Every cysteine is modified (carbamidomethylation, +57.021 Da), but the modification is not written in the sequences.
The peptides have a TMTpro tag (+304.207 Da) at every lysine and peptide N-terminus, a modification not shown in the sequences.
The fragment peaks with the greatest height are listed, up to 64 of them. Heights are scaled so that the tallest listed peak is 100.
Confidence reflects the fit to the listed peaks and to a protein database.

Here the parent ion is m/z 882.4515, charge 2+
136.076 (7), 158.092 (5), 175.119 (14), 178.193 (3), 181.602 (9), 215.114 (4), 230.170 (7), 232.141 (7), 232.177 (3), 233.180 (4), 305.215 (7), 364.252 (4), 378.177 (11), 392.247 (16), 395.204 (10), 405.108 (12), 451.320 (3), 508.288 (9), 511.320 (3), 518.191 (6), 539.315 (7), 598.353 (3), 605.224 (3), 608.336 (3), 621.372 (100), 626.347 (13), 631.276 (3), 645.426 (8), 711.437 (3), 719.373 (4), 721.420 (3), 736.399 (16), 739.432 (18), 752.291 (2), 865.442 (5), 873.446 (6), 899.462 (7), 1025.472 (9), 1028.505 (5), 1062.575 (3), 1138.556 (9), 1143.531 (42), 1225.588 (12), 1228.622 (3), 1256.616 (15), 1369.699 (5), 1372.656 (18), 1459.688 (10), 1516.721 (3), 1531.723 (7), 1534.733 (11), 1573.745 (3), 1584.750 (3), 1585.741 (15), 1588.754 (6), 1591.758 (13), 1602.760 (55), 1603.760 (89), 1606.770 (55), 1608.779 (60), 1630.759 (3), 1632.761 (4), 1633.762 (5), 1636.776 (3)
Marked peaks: 175.12 [y1 +R], 232.14 [y2 +G], 395.20 [y3 +Y], 508.29 [y4 +L], 621.37 [y5 +L], 736.40 [y6 +D], 865.44 [y7 +E], 1025.47 [y8 +C], 1138.56 [y9 +L], 1225.59 [y10 +S], 1372.66 [y11 +F], 392.25 [b1 +S], 539.32 [b2 +F], 626.35 [b3 +S], 739.43 [b4 +L], 899.46 [b5 +C], 1028.51 [b6 +E], 1143.53 [b7 +D], 1256.62 [b8 +L], 1369.70 [b9 +L], 158.09 [y1-17], 215.11 [y2-17], 378.18 [y3-17], 719.37 [y6-17], 608.34 [b3-18], 721.42 [b4-18], 364.25 [a1], 511.32 [a2], 598.35 [a3], 711.44 [a4], 1228.62 [a8], 873.45 [precursor-18^2], 405.11 [internal-CED], 518.19 [internal-LCED], 136.08 [imm. Y], 305.22 [cleaved tag]
Candidate: SFSLCEDLLYGR (very high, 99%)
PTMs: only the fixed ones; Formula: C72[13C]7H123N17[15N]2O24S; Theoretical neutral mass: 1762.8885 Da; Precursor mass error: -0.0 ppm; Bonds covered: 11 of 11; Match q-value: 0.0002; From protein: M-phase phosphoprotein 6 (Mphosph6, Q9D1Q1); Residues: 63-74; Protein's organism: Mus musculus; Precursor neutral mass: 1762.888 Da

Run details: Organism(s): Mus musculus. Experimental condition: multiplex: pooled TMTpro-16plex channels of mixed experimental conditions. Proteins were digested with trypsin. Acquisition: HCD on Orbitrap Eclipse.